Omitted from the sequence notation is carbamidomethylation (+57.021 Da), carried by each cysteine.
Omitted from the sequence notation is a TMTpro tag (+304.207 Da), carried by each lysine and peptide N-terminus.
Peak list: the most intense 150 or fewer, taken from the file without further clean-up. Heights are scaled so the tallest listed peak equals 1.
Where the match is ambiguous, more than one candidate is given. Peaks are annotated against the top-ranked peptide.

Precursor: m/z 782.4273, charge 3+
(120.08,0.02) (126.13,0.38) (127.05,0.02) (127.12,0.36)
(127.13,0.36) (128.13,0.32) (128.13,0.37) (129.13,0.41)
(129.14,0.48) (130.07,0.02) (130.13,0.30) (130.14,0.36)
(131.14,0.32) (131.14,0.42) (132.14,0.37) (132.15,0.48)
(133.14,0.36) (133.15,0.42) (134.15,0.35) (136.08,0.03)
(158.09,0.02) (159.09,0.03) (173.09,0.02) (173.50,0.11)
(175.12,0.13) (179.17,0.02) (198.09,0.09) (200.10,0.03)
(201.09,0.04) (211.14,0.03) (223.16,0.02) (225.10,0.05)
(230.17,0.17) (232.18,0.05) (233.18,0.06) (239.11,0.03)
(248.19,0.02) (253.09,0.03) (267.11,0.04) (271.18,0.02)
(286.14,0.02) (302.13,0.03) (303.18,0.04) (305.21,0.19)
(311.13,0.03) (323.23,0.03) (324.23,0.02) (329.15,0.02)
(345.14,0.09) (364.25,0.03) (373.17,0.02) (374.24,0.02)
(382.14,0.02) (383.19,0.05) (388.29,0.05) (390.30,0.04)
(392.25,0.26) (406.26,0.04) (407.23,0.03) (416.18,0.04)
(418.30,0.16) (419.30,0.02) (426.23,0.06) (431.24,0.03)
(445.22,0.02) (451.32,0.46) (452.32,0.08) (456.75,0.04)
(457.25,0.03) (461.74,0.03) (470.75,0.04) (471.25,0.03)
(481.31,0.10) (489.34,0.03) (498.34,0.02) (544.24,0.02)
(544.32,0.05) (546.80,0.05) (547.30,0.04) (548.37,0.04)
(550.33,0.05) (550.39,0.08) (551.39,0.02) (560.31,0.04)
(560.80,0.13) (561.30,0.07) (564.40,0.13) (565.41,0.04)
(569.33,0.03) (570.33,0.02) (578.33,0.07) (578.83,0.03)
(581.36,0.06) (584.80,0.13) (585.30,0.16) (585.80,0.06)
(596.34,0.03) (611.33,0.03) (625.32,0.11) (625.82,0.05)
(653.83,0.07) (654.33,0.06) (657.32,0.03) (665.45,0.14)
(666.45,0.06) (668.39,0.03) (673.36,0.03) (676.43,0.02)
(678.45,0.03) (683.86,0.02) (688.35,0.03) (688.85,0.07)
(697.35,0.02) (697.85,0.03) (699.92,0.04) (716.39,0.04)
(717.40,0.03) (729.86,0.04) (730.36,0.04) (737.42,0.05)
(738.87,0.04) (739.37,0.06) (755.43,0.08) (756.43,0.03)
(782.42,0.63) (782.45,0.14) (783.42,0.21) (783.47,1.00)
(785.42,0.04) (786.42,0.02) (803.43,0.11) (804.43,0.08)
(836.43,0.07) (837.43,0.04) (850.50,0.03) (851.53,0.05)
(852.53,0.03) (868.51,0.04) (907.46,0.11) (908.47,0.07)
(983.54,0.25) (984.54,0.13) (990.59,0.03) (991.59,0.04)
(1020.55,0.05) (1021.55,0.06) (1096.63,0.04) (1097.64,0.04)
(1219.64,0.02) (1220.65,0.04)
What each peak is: 126.13 (reporter ion), 127.12 (reporter ion), 127.13 (reporter ion), 128.13 (reporter ion), 128.13 (reporter ion), 129.13 (reporter ion), 129.14 (reporter ion), 130.13 (reporter ion), 130.14 (reporter ion), 131.14 (reporter ion), 131.14 (reporter ion), 132.14 (reporter ion), 132.15 (reporter ion), 133.14 (reporter ion), 133.15 (reporter ion), 134.15 (reporter ion), 136.08 (immonium Y), 159.09 (immonium W), 305.21 (cleaved tag), 382.14 (int. DHE), 390.30 (a1), 418.30 (b1), 419.30 (b1 isotope), 451.32 (y1), 452.32 (y1 isotope), 560.80 (b7^2+), 561.30 (b7^2+ isotope), 564.40 (y2), 565.41 (y2 isotope), 581.36 (b2), 625.32 (b8^2+), 625.82 (b8^2+ isotope), 653.83 (b9^2+), 654.33 (b9^2+ isotope), 665.45 (y3), 666.45 (y3 isotope), 668.39 (b3), 673.36 (y9-17^2+), 688.35 (b10-18^2+), 697.35 (b10^2+), 697.85 (b10^2+ isotope), 737.42 (b4-18), 738.87 (b11-18^2+), 739.37 (b11-18^2+ isotope), 755.43 (b4), 756.43 (b4 isotope), 850.50 (b5-18), 851.53 (y4), 852.53 (y4 isotope), 868.51 (b5), 983.54 (b6), 984.54 (b6 isotope), 1096.63 (y7), 1097.64 (y7 isotope)
Proposed peptide: LYSSIDHEGSTWTIK - very strong, 99%
Modified residues: only the fixed ones | Calculated mass: 2344.2560 Da | Precursor error: +1.7 ppm | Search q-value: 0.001 | Protein: NudC domain-containing protein 1 (Nudcd1, A0A9K3Y8F7) | Position in protein: 322-336 | Observed mass: 2344.260 Da | Residues whose order the peaks leave open: none

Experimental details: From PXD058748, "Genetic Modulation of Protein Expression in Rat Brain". Taxon: Rattus norvegicus. Experimental condition: material: whole brain. Enzymatic digestion was performed using trypsin. The peptide ions were fragmented by HCD; the mass spectrometer was Orbitrap Fusion.